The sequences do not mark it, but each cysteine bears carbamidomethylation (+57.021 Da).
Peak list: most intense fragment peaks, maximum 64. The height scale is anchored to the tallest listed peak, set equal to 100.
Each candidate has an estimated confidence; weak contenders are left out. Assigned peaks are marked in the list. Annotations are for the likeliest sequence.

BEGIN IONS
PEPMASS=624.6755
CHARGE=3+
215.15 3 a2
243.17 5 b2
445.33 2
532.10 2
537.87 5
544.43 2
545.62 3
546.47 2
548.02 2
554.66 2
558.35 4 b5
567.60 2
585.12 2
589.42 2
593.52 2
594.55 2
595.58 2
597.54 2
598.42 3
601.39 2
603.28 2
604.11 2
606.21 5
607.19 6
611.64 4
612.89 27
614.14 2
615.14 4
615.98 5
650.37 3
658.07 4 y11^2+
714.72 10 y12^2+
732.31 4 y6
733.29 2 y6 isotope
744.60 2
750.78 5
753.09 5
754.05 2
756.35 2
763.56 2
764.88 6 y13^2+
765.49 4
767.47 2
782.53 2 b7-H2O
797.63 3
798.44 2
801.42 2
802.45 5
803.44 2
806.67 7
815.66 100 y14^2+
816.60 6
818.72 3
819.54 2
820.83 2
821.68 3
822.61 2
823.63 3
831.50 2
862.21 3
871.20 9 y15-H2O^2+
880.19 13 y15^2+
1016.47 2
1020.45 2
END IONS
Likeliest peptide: IETTLEILQVTAEHFK (99%)
Modified residues: none
Precursor error: +0.3 ppm
Precursor neutral mass: 1871.005 Da
Stretches of unproven order: E6-V10, T11-K16

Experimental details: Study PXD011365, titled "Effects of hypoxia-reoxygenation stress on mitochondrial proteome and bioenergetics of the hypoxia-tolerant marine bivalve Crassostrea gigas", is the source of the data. This sample is of Magallana gigas origin. Sample details: material: gill mitochondria; extract: phosphoprotein-enriched mitochondrial proteins. Peptides were generated by digestion with trypsin. Fragments were measured at unit resolution, so match them within 0.5 m/z.